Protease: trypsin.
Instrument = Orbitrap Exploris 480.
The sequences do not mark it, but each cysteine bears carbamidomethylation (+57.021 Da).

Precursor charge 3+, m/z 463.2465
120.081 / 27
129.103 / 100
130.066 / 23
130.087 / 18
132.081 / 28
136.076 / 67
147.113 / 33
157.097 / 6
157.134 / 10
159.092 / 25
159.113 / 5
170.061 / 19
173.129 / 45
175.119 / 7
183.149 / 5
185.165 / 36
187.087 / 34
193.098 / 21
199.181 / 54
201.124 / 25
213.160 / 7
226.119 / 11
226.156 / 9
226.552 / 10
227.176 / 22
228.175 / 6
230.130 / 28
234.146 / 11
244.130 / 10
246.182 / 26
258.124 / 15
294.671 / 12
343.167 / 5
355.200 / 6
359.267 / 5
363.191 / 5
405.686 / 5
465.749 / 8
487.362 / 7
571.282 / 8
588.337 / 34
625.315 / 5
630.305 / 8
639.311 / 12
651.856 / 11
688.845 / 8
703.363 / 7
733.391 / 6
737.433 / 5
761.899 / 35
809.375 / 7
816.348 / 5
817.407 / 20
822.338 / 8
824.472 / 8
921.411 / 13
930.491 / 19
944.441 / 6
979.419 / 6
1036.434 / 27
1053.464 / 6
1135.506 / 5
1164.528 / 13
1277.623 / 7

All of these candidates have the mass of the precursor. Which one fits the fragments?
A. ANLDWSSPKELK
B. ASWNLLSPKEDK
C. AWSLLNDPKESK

Answer: C, AWSLLNDPKESK.

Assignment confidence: 0.98
Matched peaks: 129.103 -> y1-H2O; 130.087 -> y1-NH3; 147.113 -> y1; 159.092 -> immonium W; 230.130 -> a2; 234.146 -> y2; 258.124 -> b2; 294.671 -> y5++; 355.200 -> internal PKE; 363.191 -> y3; 465.749 -> y8++; 588.337 -> y5; 703.363 -> y6; 817.407 -> y7; 930.491 -> y8